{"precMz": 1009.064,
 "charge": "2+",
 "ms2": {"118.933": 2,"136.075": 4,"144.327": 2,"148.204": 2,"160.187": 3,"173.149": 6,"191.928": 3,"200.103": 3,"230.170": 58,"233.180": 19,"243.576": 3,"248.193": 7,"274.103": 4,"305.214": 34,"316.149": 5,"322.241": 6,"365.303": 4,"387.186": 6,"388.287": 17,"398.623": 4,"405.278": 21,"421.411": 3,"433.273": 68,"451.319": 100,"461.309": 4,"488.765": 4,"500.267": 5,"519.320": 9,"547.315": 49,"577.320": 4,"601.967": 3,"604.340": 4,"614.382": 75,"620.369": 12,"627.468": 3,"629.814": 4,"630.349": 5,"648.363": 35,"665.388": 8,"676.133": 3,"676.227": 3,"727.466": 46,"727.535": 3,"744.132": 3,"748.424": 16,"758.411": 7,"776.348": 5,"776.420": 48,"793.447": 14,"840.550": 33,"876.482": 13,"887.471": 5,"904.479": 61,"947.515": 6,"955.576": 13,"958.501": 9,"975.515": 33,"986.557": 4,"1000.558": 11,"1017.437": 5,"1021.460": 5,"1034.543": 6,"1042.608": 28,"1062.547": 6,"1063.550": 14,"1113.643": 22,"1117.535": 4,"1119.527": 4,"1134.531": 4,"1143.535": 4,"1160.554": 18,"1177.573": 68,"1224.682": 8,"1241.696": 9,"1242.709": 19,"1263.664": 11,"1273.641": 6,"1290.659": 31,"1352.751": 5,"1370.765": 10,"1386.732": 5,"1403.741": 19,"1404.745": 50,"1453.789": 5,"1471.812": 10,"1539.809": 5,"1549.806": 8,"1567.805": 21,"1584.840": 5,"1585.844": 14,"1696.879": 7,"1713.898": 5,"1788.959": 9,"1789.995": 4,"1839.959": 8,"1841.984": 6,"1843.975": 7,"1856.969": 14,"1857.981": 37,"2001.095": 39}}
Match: [+304.2071]-QNTQQASDILYK[+304.2071]
Reliability: 99%
Chemical formula: C76[13C]14H147N19[15N]4O28 | Calculated mass: 2016.1137 Da | Share of listed intensity explained: 62% | Backbone bonds with an ion: 11 of 11 | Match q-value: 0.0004 | Source protein: Nebulin (Neb, A0A571BF58) | Location: 1246-1257 | Protein's organism: Mus musculus | Residues whose order the peaks leave open: none
Annotation: y(1) = 451.319, y(2) = 614.382, b(8) = 1177.573, b(1) = 433.273, b(5) = 904.479, b(2) = 547.315, b(4) = 776.420, y(3) = 727.466, b(3) = 648.363, whole tag = 305.214, b(6) = 975.515, y(4) = 840.550, b(9) = 1290.659, y(6) = 1042.608, y(7) = 1113.643, a(1) = 405.278, b(10) = 1403.741, b(8)-NH3 = 1160.554, a(4) = 748.424, y(5) = 955.576, a(5) = 876.482, a(3) = 620.369, precursor-NH3^2 = 1000.558, a(2) = 519.320, y(8) = 1241.696, y(8)-NH3 = 1224.682, b(4)-H2O = 758.411, internal ASDI = 387.186, b(9)-NH3 = 1273.641, b(7) = 1062.547, a(6) = 947.515, y(11) = 1584.840, internal SDI = 316.149, b(3)-H2O = 630.349, y(10)-NH3 = 1453.789, internal ASD = 274.103, imm. Y = 136.075, internal QA = 200.103

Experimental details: Sample origin: Mus musculus. Proteomic atlas of aging across eight mouse tissues (aorta, brain, heart, kidney, liver, lung, gastrocnemius muscle, abdominal skin) from male mice aged 6, 15, 24 and 30 months, with 4 biological replicates per age. Whole-tissue lysates and, for five tissues, a low-soluble protein-enriched fraction were analysed with TMT16plex labelling, so each multiplexed run combines all ages. Experimental condition: strain: C57BL/6J; genotype: wild type; mixed in run: ages 6, 15, 24 and 30 months. Peptides were generated by digestion with trypsin. Data acquired on Orbitrap Fusion Lumos.